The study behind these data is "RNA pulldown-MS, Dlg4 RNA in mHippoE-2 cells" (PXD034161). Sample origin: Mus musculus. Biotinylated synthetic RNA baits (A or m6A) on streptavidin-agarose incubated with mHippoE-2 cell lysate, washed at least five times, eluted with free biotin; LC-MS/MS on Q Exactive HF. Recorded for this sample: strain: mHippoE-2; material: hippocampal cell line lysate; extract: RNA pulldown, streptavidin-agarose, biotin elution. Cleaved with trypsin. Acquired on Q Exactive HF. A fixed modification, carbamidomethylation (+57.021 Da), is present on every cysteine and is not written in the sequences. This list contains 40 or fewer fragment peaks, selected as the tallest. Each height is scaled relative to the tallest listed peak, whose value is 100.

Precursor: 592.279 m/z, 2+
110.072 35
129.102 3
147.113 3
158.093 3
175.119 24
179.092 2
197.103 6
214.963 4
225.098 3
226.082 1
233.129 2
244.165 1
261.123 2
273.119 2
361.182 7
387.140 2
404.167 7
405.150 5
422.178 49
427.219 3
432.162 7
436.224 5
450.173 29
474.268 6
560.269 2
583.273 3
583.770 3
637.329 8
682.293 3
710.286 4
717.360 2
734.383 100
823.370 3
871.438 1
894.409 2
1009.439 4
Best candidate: [Gln->pyro-Glu]-QNSHPYLADR, probability 99%
Explained intensity: 92%
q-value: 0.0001
Protein's organism: Mus musculus
Observed mass: 1182.543 Da
Fragment annotation: y1 175.119; y3 361.182; y4 474.268; y5 637.329; y6 734.383; y7 871.438; y7++ 436.224; b2 226.082; b4 450.173; b6 710.286; b7 823.370; b8 894.409; b9 1009.439; y1-NH3 158.093; y2-NH3 273.119; y6-NH3 717.360; y7-H2O++ 427.219; b4-H2O 432.162; a4 422.178; a6 682.293; precursor-H2O++ 583.273; precursor-NH3++ 583.770; int SH-CO 197.103; int SH 225.098; int PY-CO 233.129; int PY 261.123; int PYLAD 560.269; immonium H 110.072